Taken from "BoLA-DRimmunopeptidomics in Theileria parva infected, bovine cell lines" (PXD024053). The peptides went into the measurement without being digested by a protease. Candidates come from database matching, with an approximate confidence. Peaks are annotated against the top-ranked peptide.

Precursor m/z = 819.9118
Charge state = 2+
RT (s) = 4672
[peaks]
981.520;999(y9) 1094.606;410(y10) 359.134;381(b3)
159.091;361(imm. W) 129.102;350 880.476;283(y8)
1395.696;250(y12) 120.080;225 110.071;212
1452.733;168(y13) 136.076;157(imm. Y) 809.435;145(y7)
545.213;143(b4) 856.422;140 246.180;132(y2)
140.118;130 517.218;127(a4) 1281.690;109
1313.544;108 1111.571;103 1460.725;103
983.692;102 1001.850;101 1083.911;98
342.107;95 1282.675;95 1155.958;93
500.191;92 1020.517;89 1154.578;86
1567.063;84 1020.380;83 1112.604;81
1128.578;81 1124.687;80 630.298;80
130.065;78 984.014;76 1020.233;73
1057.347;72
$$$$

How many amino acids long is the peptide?
14 residues in total.

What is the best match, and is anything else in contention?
{"WGDWITATDAYLKV": "99%"}